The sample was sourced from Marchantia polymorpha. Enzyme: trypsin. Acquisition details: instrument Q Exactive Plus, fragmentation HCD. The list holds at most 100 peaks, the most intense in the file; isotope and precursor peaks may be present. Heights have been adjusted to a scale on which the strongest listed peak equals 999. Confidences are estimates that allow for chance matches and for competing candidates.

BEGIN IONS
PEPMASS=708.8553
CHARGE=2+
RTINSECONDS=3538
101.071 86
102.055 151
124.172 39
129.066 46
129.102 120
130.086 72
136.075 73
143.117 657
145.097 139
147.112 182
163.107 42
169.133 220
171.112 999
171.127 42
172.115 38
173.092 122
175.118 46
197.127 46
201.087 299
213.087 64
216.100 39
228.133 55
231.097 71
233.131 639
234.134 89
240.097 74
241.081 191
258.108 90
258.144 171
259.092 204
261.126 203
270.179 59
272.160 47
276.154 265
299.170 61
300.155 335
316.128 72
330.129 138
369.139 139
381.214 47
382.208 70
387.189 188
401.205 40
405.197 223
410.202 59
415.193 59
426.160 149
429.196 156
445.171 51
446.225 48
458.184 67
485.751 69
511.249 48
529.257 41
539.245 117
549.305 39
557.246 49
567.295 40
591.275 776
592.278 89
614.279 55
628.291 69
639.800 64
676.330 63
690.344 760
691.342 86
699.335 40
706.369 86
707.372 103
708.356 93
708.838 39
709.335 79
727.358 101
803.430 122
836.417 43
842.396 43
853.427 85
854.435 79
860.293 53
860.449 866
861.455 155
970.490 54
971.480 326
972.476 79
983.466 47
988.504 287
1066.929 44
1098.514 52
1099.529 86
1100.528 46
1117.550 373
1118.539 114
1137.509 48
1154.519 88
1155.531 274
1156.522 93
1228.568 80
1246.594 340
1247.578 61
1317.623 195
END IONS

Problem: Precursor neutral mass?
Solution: 1415.696 Da [(m/z − 1.00728) × 2].

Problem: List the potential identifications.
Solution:
1. VAEEQGIVWEEK (confidence 99%)

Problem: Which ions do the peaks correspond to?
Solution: 171.112 [b2]; 860.449 [y7]; 591.275 [y4]; 690.344 [y5]; 143.117 [a2]; 1117.550 [y9]; 1246.594 [y10]; 300.155 [b3]; 971.480 [y8-NH3]; 201.087 [AE internal]; 988.504 [y8]; 276.154 [y2]; 405.197 [y3]; 259.092 [EE internal]; 1317.623 [y11]; 241.081 [EE-H2O internal]; 387.189 [y3-H2O]; 147.112 [y1]; 258.144 [y2-H2O]; 429.196 [b4]; 861.455 [y7 iso1]; 102.055 [imm E]; 330.129 [AEE internal]; 173.092 [AE-CO internal]; 803.430 [y6]; 129.102 [y1-H2O]; 539.245 [b5-H2O]; 727.358 [b7]; 258.108 [EQ internal]; 592.278 [y4 iso1]; 691.342 [y5 iso1]; 101.071 [imm Q]; 1099.529 [y9-H2O]; 972.476 [y8-NH3 iso1]; 240.097 [EQ-H2O internal]; 130.086 [y1-NH3]; 316.128 [WE internal]; 231.097 [EE-CO internal]; 485.751 [y8-H2O++]; 458.184 [AEEQ internal]; 299.170 [QGI internal]; 415.193 [VWE internal]; 270.179 [GIV internal]; 614.279 [b6]; 970.490 [y8-H2O]; 445.171 [WEE internal]; 272.160 [a3]; 1100.528 [y9-H2O iso1]; 401.205 [a4]; 172.115 [b2 iso1]